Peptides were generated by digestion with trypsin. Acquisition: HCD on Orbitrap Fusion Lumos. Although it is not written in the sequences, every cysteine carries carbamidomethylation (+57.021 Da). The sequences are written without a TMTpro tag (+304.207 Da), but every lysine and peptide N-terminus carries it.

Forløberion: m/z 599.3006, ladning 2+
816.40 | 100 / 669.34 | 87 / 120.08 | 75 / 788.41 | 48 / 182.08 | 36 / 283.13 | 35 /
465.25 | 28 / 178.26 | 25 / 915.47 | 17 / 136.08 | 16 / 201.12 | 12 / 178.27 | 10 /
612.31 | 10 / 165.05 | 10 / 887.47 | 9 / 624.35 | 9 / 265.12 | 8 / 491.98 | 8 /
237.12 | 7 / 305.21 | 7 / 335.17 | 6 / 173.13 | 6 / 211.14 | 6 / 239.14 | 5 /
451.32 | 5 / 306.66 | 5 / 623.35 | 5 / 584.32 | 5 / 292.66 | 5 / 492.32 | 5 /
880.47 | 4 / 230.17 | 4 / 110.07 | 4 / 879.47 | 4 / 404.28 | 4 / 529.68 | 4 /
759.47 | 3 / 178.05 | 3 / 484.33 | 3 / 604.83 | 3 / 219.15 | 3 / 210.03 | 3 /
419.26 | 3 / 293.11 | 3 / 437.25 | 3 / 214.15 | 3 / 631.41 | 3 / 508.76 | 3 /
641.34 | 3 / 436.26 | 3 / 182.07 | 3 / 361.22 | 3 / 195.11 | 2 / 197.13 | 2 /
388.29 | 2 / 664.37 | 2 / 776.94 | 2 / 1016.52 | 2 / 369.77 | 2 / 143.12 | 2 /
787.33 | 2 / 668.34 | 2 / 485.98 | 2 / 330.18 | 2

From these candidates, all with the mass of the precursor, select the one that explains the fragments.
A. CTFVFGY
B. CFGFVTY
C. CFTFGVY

Answer: B

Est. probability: 99%
Ion assignments: 816.40 b4; 669.34 b3; 120.08 immonium F; 788.41 a4; 182.08 y1; 283.13 y2; 465.25 b1; 915.47 b5; 136.08 immonium Y; 201.12 internal VT; 612.31 b2; 887.47 a5; 265.12 y2-H2O; 305.21 whole tag; 173.13 internal VT-CO; 584.32 a2; 437.25 a1; 641.34 a3; 1016.52 b6